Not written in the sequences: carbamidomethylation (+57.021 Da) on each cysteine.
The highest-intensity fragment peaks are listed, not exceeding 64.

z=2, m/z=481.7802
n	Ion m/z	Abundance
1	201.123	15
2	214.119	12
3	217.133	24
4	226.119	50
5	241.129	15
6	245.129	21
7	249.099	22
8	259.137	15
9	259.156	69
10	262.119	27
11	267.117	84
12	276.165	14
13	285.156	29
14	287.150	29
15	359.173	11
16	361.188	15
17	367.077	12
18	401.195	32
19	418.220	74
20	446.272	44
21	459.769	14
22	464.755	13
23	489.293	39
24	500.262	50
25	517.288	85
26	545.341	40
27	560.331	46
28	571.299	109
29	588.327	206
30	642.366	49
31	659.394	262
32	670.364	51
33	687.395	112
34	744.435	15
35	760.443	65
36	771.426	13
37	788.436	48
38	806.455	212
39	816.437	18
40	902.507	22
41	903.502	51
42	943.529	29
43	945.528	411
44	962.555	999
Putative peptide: RFNVAVTR
Reliability: high, 99%
Monoisotopic mass: 961.5457 Da | Protein match: Helicase MOV-10 (MOV10, Q9HCE1) | Protein positions: 904-911 | Taxon: Homo sapiens | Observed mass: 961.546 Da | Order not fixed by the main ion series: F2-N3
Fragment annotation:
276.165: y2
446.272: y4
545.341: y5
806.455: y7
418.220: b3
517.288: b4
588.327: b5
687.395: b6
788.436: b7
259.137: y2-17
642.366: y6-17
287.150: b2-17
401.195: b3-17
500.262: b4-17
571.299: b5-17
670.364: b6-17
771.426: b7-17
489.293: a4
560.331: a5
760.443: a7
962.555: prec
201.123: internal VT
214.119: internal NV
262.119: internal FN
285.156: internal NVA
361.188: internal FNV

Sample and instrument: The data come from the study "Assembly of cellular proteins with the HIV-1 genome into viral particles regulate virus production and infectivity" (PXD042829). Species of origin: Homo sapiens. Digest: trypsin. Which instrument? Q Exactive. Peaks come from MaxQuant's processed lists, in which most multiply charged fragments are given as 1+.